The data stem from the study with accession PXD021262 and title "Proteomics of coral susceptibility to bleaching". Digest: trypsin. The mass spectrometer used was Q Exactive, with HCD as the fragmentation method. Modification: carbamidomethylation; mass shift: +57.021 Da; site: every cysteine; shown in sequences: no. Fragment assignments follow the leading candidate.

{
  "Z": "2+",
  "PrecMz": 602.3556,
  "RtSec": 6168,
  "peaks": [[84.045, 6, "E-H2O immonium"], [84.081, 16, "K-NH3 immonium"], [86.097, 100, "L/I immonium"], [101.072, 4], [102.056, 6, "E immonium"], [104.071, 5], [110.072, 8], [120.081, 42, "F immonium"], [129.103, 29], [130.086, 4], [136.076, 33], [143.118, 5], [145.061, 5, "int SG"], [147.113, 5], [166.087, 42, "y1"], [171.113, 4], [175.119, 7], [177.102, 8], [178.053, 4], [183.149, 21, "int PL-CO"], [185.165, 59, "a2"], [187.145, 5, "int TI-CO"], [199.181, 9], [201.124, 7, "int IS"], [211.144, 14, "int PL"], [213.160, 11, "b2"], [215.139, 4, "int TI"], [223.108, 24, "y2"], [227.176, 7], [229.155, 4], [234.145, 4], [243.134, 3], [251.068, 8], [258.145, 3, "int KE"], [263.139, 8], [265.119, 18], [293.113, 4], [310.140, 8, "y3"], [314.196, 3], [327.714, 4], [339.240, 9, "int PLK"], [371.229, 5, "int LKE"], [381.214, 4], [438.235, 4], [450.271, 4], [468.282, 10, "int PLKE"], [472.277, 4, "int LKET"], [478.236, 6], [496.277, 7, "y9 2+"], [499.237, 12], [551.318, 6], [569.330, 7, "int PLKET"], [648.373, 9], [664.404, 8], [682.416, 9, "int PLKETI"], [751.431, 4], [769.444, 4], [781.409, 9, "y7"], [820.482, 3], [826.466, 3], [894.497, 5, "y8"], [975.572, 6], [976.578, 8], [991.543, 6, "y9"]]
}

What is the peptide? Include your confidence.
LVPLKETISGF 99%

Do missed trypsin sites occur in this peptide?
The peptide has 1, after K5.

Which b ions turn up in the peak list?
b2.